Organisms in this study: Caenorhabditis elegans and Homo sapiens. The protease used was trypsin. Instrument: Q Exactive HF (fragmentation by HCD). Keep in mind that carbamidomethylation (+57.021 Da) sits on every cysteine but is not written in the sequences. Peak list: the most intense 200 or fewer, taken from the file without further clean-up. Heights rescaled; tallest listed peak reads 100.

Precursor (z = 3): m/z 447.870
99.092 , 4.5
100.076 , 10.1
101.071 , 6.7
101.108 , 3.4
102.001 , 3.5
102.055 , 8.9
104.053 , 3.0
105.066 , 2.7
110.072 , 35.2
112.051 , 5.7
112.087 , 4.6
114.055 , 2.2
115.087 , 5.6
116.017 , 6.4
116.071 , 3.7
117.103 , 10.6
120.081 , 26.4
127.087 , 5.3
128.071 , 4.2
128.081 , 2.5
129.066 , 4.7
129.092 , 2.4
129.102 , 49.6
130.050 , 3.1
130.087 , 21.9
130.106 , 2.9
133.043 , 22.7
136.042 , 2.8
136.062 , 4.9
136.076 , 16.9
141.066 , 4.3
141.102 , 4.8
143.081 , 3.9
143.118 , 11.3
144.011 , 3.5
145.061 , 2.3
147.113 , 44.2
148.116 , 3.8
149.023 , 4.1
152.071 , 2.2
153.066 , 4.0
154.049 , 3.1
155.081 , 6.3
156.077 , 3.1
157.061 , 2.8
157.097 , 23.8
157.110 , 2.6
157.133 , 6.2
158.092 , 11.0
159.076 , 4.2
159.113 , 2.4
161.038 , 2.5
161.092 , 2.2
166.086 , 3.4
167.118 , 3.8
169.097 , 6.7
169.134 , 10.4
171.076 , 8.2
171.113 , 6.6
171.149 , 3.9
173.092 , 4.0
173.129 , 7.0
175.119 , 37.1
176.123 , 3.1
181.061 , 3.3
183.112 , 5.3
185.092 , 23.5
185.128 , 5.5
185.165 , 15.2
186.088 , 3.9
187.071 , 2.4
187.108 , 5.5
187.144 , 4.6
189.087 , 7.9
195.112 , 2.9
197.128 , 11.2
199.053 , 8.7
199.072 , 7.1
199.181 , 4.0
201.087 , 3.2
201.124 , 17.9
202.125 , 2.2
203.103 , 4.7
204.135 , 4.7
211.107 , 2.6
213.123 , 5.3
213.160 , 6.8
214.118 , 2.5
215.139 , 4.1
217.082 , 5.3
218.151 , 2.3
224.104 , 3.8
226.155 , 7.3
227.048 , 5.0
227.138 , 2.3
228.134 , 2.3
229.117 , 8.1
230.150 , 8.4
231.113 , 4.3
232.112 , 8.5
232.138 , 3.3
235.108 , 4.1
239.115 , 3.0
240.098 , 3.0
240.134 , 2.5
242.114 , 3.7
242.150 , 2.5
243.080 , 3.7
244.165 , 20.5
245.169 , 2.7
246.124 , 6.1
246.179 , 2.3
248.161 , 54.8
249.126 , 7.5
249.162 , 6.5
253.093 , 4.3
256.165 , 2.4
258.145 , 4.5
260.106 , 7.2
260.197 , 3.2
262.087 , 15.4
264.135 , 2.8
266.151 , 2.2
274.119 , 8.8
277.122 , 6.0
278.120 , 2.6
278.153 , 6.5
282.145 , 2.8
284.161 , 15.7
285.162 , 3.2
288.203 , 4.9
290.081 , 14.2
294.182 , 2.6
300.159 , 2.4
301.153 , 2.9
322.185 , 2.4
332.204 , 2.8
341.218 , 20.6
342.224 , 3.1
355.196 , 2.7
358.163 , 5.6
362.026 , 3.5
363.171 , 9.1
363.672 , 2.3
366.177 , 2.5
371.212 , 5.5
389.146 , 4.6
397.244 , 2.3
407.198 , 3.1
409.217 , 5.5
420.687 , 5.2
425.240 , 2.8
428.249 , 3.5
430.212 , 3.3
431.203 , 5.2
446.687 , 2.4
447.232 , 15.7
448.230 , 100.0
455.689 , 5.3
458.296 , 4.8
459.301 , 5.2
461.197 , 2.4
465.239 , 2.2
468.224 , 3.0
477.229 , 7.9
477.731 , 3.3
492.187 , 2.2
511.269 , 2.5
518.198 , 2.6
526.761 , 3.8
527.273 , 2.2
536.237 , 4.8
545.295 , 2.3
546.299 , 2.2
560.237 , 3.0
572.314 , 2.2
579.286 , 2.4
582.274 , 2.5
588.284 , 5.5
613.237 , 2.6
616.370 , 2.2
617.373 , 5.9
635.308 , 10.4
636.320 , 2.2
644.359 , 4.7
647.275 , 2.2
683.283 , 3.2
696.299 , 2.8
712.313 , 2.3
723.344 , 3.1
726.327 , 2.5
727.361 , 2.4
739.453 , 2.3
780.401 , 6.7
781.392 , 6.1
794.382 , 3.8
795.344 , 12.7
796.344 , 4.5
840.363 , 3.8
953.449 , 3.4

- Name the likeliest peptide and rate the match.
  CEVLDHCSPPK - secure

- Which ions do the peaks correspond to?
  [(129.102, "y1-H2O"), (147.113, "y1"), (110.072, "imm(H)"), (133.043, "a1"), (130.087, "y1-NH3"), (341.218, "y3"), (244.165, "y2"), (262.087, "a2"), (290.081, "b2"), (363.171, "y6++"), (102.055, "imm(E)"), (477.229, "y8++"), (226.155, "y2-H2O"), (171.113, "y3++"), (588.284, "y5"), (420.687, "y7++"), (389.146, "b3"), (840.363, "y7"), (526.761, "y9++"), (148.116, "y1 M+1"), (428.249, "y4"), (953.449, "y8"), (101.108, "imm(K)"), (477.731, "y8++ M+1"), (342.224, "y3 M+1"), (468.224, "y8-H2O++"), (130.106, "y1-H2O M+1"), (282.145, "SPP internal"), (264.135, "SPP-H2O internal"), (245.169, "y2 M+1"), (366.177, "LDH internal"), (582.274, "y10-H2O++"), (363.672, "y6++ M+1"), (227.138, "y2-NH3"), (492.187, "b8-H2O++")]

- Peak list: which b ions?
  b2 and b3.

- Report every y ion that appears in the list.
  y1, y2, y3, y4, y5, y6, y7, y8 and y9.

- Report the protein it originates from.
  DUF19 domain-containing protein (C08A9.10, Q27GT6, Caenorhabditis elegans), residues 128 to 138.